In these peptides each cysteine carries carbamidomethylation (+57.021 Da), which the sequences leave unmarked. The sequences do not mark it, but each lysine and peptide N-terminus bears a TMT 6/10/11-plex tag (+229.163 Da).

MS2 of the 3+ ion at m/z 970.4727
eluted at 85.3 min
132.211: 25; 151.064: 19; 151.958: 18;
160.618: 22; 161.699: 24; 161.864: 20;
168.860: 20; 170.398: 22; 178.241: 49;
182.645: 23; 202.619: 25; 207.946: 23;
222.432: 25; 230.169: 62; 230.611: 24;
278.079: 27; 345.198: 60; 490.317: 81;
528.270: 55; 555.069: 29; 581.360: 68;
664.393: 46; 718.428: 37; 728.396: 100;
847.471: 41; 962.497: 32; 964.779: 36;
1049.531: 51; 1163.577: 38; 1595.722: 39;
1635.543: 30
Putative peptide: THIM(ox)PTEFSSCPLNSDEEVNK, 90%
PTMs: oxidation on M4
Formula: C118[13C]8H199N29[15N]2O43S2
Explained intensity: 52%
Bond coverage: 9 of 20
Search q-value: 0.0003
Protein: Chromosome 11 open reading frame 54 (CD1H11orf54, A0ABI7XIT2)
Taxon: Felis catus
Neutral mass: 2908.396 Da
Fragment annotation:
- 230.17: whole tag
- 490.32: y_2
- 528.27: b_7^2+
- 581.36: b_3
- 664.39: b_4-CH4SO
- 718.43: y_4
- 728.40: b_4
- 847.47: y_5
- 962.50: y_6
- 1049.53: y_7
- 1163.58: y_8

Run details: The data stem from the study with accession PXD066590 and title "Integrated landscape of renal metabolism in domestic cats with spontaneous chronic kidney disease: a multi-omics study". Sample organism: Felis catus. Sample details: material: kidney cortex. The proteins had been digested by trypsin. What were the spectra measured on? Orbitrap Fusion Lumos.